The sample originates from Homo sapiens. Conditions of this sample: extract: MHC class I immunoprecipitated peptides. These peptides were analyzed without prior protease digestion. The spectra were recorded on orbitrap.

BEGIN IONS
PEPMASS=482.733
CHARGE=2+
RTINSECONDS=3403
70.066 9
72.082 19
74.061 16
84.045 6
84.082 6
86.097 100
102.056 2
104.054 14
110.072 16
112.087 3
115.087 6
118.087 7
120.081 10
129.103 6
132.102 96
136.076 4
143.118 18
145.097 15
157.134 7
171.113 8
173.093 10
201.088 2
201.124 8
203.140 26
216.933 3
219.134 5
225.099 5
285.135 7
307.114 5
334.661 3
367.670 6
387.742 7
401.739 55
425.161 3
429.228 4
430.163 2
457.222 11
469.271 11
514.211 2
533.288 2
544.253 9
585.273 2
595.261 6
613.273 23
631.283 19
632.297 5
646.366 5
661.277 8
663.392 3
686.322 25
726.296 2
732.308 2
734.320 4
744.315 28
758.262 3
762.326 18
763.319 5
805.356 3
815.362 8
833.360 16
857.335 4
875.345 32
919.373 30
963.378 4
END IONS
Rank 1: TAFHSSMAL
Posterior probability: 0.99
Other contenders: none close
Chemical formula: C42H65N11O13S | Share of listed intensity explained: 55% | Bonds covered: 6 of 8 | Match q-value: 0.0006 | Protein match: Transcriptional enhancer factor TEF-3 (TEAD4, Q15561) | Location: 142-150 | Organism: Homo sapiens
Fragment assignments:
y1+	132.102
y2+	203.140
b2+	173.093
b4+	457.222
b5+	544.253
b6+	631.283
b7+	762.326
b8+	833.360
b6-H2O+	613.273
b7-H2O+	744.315
a1+	74.061
a2+	145.097
a4+	429.228
int(HS)	225.099
int(FH)	285.135
immonium L/I	86.097
immonium M	104.054
immonium H	110.072
immonium F	120.081